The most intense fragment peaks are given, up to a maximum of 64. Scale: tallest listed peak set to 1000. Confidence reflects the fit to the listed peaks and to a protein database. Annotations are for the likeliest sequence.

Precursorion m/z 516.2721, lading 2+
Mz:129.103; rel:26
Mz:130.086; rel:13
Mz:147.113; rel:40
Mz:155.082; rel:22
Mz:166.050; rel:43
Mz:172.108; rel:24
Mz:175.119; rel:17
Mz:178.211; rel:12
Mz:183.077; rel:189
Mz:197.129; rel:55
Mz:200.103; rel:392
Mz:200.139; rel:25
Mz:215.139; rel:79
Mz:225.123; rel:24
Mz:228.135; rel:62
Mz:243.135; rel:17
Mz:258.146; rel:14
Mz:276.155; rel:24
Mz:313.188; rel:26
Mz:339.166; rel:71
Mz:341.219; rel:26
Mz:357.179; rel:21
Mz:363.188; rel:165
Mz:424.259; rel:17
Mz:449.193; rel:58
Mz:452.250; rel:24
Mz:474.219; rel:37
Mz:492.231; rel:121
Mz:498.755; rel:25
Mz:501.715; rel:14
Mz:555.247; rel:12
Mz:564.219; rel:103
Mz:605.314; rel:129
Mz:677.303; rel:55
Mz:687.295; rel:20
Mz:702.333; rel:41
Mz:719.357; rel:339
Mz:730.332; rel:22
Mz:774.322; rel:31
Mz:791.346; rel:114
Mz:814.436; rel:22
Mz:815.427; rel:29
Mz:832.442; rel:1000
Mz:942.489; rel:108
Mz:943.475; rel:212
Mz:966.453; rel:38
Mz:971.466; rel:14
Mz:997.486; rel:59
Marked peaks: 147.11 (y1) | 276.16 (y2) | 363.19 (y3) | 492.23 (y4) | 605.31 (y5) | 719.36 (y6) | 832.44 (y7) | 200.10 (b2) | 313.19 (b3) | 129.10 (y1-H2O) | 130.09 (y1-NH3) | 258.15 (y2-H2O) | 474.22 (y4-H2O) | 702.33 (y6-NH3) | 814.44 (y7-H2O) | 942.49 (y8-H2O) | 943.48 (y8-NH3) | 183.08 (b2-NH3) | 172.11 (a2) | 200.14 (int(LN-CO)) | 215.14 (int(LE-CO)) | 225.12 (int(LE-H2O)) | 228.14 (int(LN)) | 243.14 (int(LE)) | 339.17 (int(NLE-H2O)) | 341.22 (int(LNL)) | 357.18 (int(NLE))
Top candidate: AQLNLESEK, near certain
Molecular formula: C43H74N12O17 | Theoretical neutral mass: 1030.5295 Da | Mass error: +0.2 ppm | Cleavages seen: 7 of 8 | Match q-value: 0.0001 | From protein: SH3 domain-containing kinase-binding protein 1-like isoform X1 (LOC113500745, A0A7E5WB70) | Species: Trichoplusia ni | Order not shown by the fragments: A1-Q2

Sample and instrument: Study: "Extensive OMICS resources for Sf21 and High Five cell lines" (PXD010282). Organisms in this study: Spodoptera frugiperda and Trichoplusia ni. Sample conditions: strain: High Five; material: cells; extract: tryptic peptides, high pH reversed-phase prefractionated; method: MaxQuant Andromeda peak list, HCD FTMS. The protease here was trypsin. Multiply charged fragments may be listed at their singly charged m/z, since the data were charge-deconvoluted.